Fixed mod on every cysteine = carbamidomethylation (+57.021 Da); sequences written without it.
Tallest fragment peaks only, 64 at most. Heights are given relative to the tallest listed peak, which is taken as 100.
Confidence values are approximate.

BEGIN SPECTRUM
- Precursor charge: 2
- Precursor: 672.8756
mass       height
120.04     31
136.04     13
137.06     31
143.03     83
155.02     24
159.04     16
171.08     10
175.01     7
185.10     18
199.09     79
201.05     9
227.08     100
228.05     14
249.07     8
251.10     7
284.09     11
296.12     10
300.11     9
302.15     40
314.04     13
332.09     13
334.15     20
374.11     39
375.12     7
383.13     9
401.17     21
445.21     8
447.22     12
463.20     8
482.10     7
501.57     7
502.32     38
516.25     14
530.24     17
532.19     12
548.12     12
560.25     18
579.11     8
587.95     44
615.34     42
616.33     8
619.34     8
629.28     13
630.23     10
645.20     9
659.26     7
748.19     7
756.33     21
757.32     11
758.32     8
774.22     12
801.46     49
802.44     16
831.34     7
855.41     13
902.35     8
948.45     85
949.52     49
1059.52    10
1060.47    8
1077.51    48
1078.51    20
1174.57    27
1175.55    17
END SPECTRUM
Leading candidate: GIPEFWLTVFK[Label:13C(6)15N(2)]
Confidence in the match: near certain
Formula: C62[13C]6H97N11[15N]2O15
Mass error: -0.2 ppm
Matched peaks: 948.45 is y7 | 143.03 is a2 | 949.52 is y7 isotope | 801.46 is y6 | 1077.51 is y8 | 587.95 is y9^2+ | 615.34 is y5 | 302.15 is y2 | 502.32 is y4 | 120.04 is F immonium | 137.06 is y1-H2O | 1174.57 is y9 | 155.02 is y1 | 401.17 is y3 | 1078.51 is y8 isotope | 1175.55 is y9 isotope | 802.44 is y6 isotope | 159.04 is W immonium | 516.25 is a5 | 284.09 is y2-H2O | 171.08 is b2 | 1059.52 is y8-H2O | 383.13 is y3-H2O | 616.33 is y5 isotope | 251.10 is b3-NH3

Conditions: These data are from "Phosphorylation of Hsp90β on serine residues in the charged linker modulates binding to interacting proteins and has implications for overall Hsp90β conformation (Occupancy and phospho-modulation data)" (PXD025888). The sample analysed here came from Homo sapiens. What were the spectra measured on? Orbitrap Fusion. Expect fragment mass errors of up to 0.5 m/z.